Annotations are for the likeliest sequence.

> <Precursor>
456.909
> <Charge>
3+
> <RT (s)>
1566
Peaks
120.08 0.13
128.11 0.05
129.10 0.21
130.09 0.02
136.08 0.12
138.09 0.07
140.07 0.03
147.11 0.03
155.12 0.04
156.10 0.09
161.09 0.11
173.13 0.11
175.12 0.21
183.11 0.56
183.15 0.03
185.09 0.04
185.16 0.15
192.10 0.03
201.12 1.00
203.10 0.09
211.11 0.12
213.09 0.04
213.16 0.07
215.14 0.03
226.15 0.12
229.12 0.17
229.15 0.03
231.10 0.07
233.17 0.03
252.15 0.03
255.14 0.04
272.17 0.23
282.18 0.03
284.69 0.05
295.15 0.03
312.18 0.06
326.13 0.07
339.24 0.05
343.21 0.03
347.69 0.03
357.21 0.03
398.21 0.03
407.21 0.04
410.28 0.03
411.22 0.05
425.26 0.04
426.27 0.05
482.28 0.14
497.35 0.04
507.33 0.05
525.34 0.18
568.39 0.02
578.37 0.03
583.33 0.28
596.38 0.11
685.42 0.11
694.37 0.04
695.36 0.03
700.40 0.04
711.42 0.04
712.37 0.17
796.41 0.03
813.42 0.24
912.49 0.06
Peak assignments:
m/z 175.12: y1 +R
m/z 425.26: y3 +LH
m/z 482.28: y4 +G
m/z 583.33: y5 +T
m/z 712.37: y6 +E
m/z 813.42: y7 +T
m/z 407.21: y7^2
m/z 912.49: y8 +V
m/z 229.12: b2 +EV
m/z 295.15: y2-NH3
m/z 694.37: y6-H2O
m/z 347.69: y6-H2O^2
m/z 398.21: y7-H2O^2
m/z 211.11: b2-H2O
m/z 326.13: b3-H2O
m/z 201.12: a2
m/z 185.16: internal-IV-CO
m/z 203.10: internal-TE-CO
m/z 213.09: internal-TE-H2O
m/z 213.16: internal-IV
m/z 231.10: internal-TE
Leading candidate: EVDIVTETGLHR
Chance of being right: 0.99
PTMs: none | Formula: C58H97N17O21 | Matched intensity: 49% | Cleavages seen: 8 of 11 | Neutral mass: 1367.705 Da | Residues whose order the peaks leave open: E1-V2, D3-I4, L10-H11

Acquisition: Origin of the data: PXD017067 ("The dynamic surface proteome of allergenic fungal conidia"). Sample conditions: organism: Alternaria alternata; material: resting conidia. Proteins were digested with trypsin. The mass spectrometer used for acquisition was Q Exactive.